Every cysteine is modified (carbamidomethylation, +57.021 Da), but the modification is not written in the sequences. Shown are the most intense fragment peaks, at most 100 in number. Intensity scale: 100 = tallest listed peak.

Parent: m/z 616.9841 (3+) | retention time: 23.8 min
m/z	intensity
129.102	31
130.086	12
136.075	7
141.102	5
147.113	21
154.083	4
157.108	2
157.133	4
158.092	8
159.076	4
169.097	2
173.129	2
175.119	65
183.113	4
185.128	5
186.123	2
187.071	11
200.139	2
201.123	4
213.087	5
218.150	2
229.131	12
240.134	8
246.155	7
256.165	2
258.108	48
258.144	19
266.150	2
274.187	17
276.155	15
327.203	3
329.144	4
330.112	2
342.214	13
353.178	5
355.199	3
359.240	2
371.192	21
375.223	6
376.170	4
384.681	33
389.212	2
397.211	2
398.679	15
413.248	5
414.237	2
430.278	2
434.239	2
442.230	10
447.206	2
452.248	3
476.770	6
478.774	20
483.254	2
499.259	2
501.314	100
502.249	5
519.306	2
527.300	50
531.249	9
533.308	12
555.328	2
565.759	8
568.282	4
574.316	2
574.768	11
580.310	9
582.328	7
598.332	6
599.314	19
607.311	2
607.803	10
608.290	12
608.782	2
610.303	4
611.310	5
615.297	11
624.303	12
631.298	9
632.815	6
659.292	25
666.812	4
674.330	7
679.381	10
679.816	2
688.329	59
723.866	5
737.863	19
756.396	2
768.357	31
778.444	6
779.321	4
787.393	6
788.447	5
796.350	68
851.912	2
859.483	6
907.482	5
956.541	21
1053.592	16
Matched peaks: 796.350 = b6+; 688.329 = b12++; 527.300 = y10++; 768.357 = a6+; 129.102 = y1-H2O+; 659.292 = b5+; 956.541 = y9+; 147.113 = y1+; 478.774 = y9++; 258.144 = y2-H2O+; 737.863 = b13++; 1053.592 = y10+; 276.155 = y2+; 398.679 = b6++; 130.086 = y1-NH3+; 624.303 = b11++; 615.297 = b11-H2O++; 574.768 = b10++; 631.298 = a5+; 580.310 = PPASVQ internal; 531.249 = b9++; 565.759 = b10-H2O++; 375.223 = y3+; 787.393 = b14++; 859.483 = y8+; 788.447 = y7+; 141.102 = PA-CO internal; 723.866 = y13-H2O++; 611.310 = precursor-NH3+++; 779.321 = b6-NH3+; 159.076 = AS internal; 452.248 = PPASV internal; 327.203 = VQV internal; 355.199 = PASV internal; 499.259 = b4+; 169.097 = PA internal; 679.816 = b12-NH3++; 414.237 = SVQV internal; 266.150 = PPA internal; 483.254 = PASVQ internal; 851.912 = b15++; 447.206 = b7++
Leading candidate: RVENCHPPASVQVVEK - 0.99
Modifications: only the fixed ones
Molecular formula: C78H129N25O25S
Theoretical neutral mass: 1847.9312 Da
Precursor mass error: -0.4 ppm
Explained intensity: 50%
Cleavages seen: 12 of 15
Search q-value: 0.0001
Precursor neutral mass: 1847.930 Da

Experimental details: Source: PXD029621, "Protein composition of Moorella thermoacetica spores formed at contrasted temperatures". The sample was obtained from Moorella thermoacetica ATCC 39073. Sample details: strain: ATCC 39073; material: spores; treatment: sporulation at 55 °C; medium: meat liver agar; extract: total spore protein extract. enzyme=trypsin. Spectra were recorded on Exactive Plus using HCD fragmentation.